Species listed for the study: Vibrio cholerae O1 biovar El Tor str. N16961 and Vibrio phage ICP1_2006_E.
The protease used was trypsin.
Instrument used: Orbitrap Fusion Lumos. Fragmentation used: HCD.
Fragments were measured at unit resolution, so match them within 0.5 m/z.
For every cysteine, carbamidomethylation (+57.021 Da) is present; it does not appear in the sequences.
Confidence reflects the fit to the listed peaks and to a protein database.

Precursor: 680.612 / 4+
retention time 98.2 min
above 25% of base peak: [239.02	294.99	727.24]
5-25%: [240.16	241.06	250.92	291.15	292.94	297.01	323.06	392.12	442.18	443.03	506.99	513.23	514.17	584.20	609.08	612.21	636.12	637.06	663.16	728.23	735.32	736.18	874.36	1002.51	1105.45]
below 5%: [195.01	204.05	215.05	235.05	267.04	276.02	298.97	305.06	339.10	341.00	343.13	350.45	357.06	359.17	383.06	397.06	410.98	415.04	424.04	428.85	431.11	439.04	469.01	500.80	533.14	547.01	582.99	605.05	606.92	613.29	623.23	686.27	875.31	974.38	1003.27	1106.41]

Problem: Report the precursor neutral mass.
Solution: Evaluating 4 × (m/z − 1.00728) gives 2718.419 Da.

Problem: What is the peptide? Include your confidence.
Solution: RLGDAVDFQVFTHKGVTLVEDTSGK
Reliability: firm

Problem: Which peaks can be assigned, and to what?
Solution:
  204.05 y2
  291.15 y3
  392.12 y4
  442.18 b4
  513.23 b5
  514.17 b5 M+1
  612.21 b6
  636.12 y6
  727.24 b7
  728.23 b7 M+1
  874.36 b8
  875.31 b8 M+1
  1002.51 b9
  1105.45 y11
  1106.41 y11 M+1

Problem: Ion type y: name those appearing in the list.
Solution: y2, y3, y4, y6 and y11.

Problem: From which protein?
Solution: Putative major head protein (ORF122, F1D1E5, Vibrio phage), residues 239 to 263.